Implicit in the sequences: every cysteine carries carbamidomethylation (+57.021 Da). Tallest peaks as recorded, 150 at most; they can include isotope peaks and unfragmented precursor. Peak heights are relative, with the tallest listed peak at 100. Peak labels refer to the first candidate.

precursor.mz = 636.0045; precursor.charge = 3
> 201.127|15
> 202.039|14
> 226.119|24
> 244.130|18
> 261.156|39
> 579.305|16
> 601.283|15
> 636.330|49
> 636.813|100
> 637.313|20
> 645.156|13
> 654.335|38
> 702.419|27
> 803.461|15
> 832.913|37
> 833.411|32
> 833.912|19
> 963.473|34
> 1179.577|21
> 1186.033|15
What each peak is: {"261.156": "y(2)", "702.419": "y(6)", "803.461": "y(7)", "1179.577": "y(10)", "654.335": "y(11)^2+", "832.913": "y(14)^2+", "244.130": "y(2)-NH3", "833.411": "y(14)^2+ iso1", "833.912": "y(14)^2+ iso2"}
Possible identities:
1. IKDIEKDTCTSIQINK | 0.90
Modified residues: only the fixed ones | Elemental formula: C80H140N22O29S | Theoretical neutral mass: 1904.9877 Da | Precursor mass error: +2.1 ppm | Bond coverage: 6 of 15 | Neutral mass: 1904.992 Da

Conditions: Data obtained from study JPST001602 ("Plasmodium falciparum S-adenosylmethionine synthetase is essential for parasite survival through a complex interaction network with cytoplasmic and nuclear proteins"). The sample: organism: Plasmodium falciparum; strain: NF54; extract: streptavidin pull-down of biotinylated proteins; method: nanoLC-MS/MS Orbitrap Exploris 480 DDA positive mode. Proteins were proteolysed with trypsin. The peptide ions were fragmented by HCD.